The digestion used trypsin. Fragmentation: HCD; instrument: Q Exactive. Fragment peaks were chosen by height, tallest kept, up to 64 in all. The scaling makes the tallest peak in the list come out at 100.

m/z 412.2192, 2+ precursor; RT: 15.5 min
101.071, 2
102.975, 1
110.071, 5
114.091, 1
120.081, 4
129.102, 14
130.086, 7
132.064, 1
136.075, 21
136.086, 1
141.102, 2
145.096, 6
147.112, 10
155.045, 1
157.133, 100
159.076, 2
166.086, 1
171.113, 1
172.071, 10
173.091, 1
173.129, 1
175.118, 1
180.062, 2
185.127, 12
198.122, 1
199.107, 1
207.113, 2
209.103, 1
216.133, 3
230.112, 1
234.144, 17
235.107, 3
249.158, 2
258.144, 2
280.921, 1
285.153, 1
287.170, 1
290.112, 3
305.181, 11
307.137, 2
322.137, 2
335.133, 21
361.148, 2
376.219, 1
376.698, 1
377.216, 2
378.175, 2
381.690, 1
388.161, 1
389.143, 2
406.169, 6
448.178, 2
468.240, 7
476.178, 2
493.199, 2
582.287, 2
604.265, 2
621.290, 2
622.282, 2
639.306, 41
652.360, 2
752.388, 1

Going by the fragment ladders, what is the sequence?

For precursor m/z 412.2192 and charge 2+: neutral mass 822.424 Da.

From a start of water plus a proton (19.018), the y ions read from the C-terminal end:
y1 147.112: +128.094 = K
y2 234.144: +87.032 = S
y3 305.181: +71.037 = A
y4 468.240: +163.059 = Y
y5 582.287: +114.047 = N
y6 639.306: +57.019 = G
y7 752.388: +113.082 = L/I
From the last y ion to the whole peptide (MH+): 71.04 = A

The spectrum matches AIGNYASK, whose calculated mass is 822.424 Da. Caveat: nothing in these steps tells L from I.

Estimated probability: 0.99
What each peak is:
* 129.102 = y(1)-H2O
* 130.086 = y(1)-NH3
* 136.075 = Imm-Y
* 147.112 = y(1)
* 157.133 = a(2)
* 159.076 = internal AS
* 171.113 = internal IG
* 172.071 = internal GN
* 185.127 = b(2)
* 207.113 = internal YA-CO
* 216.133 = y(2)-H2O
* 234.144 = y(2)
* 235.107 = internal YA
* 285.153 = internal IGN
* 287.170 = y(3)-H2O
* 305.181 = y(3)
* 322.137 = internal YAS
* 335.133 = internal GNY
* 376.698 = y(7)^2
* 406.169 = internal GNYA
* 468.240 = y(4)
* 582.287 = y(5)
* 621.290 = y(6)-H2O
* 622.282 = y(6)-NH3
* 639.306 = y(6)
* 752.388 = y(7)